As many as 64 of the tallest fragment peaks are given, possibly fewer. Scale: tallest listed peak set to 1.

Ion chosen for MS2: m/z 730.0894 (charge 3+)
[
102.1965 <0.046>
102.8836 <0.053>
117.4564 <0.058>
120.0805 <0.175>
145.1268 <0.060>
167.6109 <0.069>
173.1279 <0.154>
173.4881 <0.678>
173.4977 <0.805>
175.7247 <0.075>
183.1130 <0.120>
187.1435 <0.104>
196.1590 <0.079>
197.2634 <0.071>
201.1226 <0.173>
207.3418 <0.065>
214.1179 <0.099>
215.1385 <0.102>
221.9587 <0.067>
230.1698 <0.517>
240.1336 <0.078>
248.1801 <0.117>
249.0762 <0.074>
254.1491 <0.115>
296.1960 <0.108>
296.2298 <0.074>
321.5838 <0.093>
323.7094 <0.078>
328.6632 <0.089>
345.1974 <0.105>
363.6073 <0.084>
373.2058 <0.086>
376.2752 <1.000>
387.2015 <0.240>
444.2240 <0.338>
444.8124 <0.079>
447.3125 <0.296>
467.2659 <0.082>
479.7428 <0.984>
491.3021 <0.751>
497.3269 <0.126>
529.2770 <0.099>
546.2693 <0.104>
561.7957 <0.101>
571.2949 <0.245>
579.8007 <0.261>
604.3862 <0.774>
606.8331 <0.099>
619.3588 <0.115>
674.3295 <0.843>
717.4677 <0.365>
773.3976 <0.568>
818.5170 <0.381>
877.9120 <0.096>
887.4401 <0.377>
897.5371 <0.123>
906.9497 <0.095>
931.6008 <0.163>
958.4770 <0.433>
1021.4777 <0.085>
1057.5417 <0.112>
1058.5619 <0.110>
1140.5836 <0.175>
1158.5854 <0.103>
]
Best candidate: (+229.16)-DNSQVNAVTVLTLLDK(+229.16)
Confidence in the match: secure, 99%
Calculated mass: 2187.2516 Da | Explained intensity: 52% | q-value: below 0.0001 | Observed mass: 2187.246 Da | Residues whose order the peaks leave open: N2-S3
Fragment matches:
- y1, 376.2752
- b4, 674.3295
- y3, 604.3862
- y2, 491.3021
- b5, 773.3976
- whole tag, 230.1698
- b7, 958.4770
- y5, 818.5170
- b6, 887.4401
- y4, 717.4677
- b9-H2O, 1140.5836
- internal VT, 201.1226
- y6, 931.6008
- internal VT-CO, 173.1279
- internal VT-H2O, 183.1130
- b8, 1057.5417
- b1, 345.1974
- b3, 546.2693
- internal LT-CO, 187.1435
- b9, 1158.5854
- internal LT, 215.1385
- internal VN, 214.1179

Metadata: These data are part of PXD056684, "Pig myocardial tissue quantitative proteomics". Sampled organism(s): Sus scrofa domesticus. The sample: strain: Large White; material: myocardial tissue. The peptides result from digestion with trypsin. Instrument used: Orbitrap Fusion. Fragmentation used: HCD.